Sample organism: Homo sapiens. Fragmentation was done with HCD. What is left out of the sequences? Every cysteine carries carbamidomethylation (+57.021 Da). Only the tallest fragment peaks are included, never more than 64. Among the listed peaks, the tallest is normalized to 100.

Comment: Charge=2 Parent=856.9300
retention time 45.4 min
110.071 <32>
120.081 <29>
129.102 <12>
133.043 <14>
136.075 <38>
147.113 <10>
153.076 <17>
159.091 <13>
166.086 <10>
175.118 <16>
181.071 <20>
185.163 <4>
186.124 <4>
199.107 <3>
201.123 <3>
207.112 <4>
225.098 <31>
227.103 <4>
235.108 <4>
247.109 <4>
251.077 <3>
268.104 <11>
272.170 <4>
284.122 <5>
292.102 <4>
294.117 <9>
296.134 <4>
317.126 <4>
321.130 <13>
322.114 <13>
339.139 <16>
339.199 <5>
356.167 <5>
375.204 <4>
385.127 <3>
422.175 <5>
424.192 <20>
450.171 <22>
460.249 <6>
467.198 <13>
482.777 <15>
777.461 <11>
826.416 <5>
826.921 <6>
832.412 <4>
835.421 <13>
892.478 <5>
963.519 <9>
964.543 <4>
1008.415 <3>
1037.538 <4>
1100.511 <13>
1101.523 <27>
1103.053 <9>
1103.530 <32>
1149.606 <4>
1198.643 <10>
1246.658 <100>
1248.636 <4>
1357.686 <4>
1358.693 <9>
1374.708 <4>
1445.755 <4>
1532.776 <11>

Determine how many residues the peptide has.
It contains 15 residues.

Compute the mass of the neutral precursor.
1711.845 Da, where the mass equals 2 times (m/z − 1.00728).

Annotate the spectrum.
175.118 (y1) | 777.461 (y7) | 892.478 (y8) | 963.519 (y9) | 1149.606 (y10) | 1246.658 (y11) | 1374.708 (y12) | 1445.755 (y13) | 1532.776 (y14) | 181.071 (b1) | 268.104 (b2) | 339.139 (b3) | 467.198 (b4) | 1357.686 (y12-NH3) | 321.130 (b3-H2O) | 450.171 (b4-NH3) | 153.076 (a1) | 110.071 (immonium H) | 120.081 (immonium F) | 159.091 (immonium W)

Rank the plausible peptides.
(+43.01)-HSAQPWADFTLLGAR 0.99

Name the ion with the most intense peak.
The peak at m/z 1246.658 is the ion y11, which here means the last 11 residues (PWADFTLLGAR), charge 1+.

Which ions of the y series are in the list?
y1, y7, y8, y9, y10, y11, y12, y13 and y14.

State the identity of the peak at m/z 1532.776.
m/z 1532.776, ion y14, the last 14 residues (SAQPWADFTLLGAR), charge 1+.

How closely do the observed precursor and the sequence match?
The m/z should be 856.9288 in theory, so the error is +1.4 ppm.